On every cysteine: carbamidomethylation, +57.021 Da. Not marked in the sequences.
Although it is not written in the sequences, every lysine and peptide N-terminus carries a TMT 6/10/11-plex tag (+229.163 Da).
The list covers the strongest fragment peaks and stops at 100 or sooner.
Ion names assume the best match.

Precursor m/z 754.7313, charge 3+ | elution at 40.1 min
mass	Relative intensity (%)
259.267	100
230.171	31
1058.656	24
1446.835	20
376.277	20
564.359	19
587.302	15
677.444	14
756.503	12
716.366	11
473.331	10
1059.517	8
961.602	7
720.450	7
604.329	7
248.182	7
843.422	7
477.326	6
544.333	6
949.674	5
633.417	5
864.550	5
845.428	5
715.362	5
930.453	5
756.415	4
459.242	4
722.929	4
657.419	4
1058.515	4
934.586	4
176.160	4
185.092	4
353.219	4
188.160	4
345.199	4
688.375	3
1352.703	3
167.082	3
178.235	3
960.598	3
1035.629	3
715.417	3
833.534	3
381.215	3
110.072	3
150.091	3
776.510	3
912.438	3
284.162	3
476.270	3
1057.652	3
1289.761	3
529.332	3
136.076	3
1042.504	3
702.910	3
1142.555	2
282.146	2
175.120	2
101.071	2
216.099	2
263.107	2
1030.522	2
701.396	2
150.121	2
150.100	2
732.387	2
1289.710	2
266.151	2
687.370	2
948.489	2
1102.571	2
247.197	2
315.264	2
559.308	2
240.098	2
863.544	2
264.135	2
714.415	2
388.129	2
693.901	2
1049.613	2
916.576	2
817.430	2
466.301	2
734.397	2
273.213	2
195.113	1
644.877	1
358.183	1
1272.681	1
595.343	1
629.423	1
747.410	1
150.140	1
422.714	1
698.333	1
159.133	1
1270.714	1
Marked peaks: 376.277: y1 +K; 477.326: y2 +T; 564.359: y3 +S; 677.444: y4 +I; 776.510: y5 +V; 863.544: y6 +S; 960.598: y7 +P; 1057.652: y8 +P; 529.332: y8(2+); 345.199: b1 +D; 459.242: b2 +N; 587.302: b3 +Q; 715.362: b4 +Q; 843.422: b5 +Q; 930.453: b6 +S; 1058.515: b7 +Q; 698.333: b4-NH3; 912.438: b6-H2O; 559.308: a3; 687.370: a4; 1030.522: a7; 264.135: int(PPS-H2O); 266.151: int(PSV-H2O); 282.146: int(PPS); 284.162: int(PSV); 381.215: int(PPSV); 101.071: immonium Q; 230.171: whole tag
Matches:
- DNQQQSQM(ox)PPSVISTK, 99%
Calculated monoisotopic mass: 2261.1727 Da
Precursor mass error: -0.3 ppm
Explained intensity: 31%
Bonds covered: 15 of 15
Protein: Uncharacterized protein YuzM (yuzM, C0H3R1)
Protein's organism: Bacillus subtilis
Order taken from the database: none

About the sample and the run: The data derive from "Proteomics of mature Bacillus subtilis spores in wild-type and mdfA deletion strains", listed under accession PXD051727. This sample is of Bacillus subtilis PY79 origin. Conditions of this sample: strain: PY79; material: mature spores; extract: high pH reversed-phase peptide fraction; fraction: 3. The proteins were cleaved with trypsin. The experiment used Orbitrap Fusion as its mass spectrometer.